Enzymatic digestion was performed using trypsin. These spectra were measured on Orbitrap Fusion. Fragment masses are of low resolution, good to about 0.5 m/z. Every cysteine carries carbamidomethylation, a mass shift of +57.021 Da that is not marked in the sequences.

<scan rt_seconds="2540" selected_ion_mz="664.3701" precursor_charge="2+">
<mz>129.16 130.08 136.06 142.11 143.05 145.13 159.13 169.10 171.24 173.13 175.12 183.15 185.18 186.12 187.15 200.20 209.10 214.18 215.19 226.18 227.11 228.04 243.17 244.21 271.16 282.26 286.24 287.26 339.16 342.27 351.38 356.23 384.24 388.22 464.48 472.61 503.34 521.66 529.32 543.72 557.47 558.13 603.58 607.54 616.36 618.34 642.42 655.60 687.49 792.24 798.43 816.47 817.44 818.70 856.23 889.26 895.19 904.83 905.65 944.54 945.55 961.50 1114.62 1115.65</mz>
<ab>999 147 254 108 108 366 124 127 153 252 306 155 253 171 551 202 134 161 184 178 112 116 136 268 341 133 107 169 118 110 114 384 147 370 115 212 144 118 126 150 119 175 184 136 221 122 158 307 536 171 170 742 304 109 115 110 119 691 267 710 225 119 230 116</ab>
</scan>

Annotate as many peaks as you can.
175.12: y_1, 214.18: b_3, 243.17: a_4, 271.16: b_4, 356.23: a_5, 384.24: b_5, 388.22: y_3, 503.34: y_4, 529.32: y_9++, 607.54: y_11++, 616.36: y_5, 655.60: prec-H2O++, 687.49: y_6, 798.43: y_7-H2O, 816.47: y_7, 817.44: y_7 13C, 944.54: y_8, 945.55: y_8 13C, 1114.62: y_10, 1115.65: y_10 13C

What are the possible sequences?
GGVGLKEALDNVR (99%)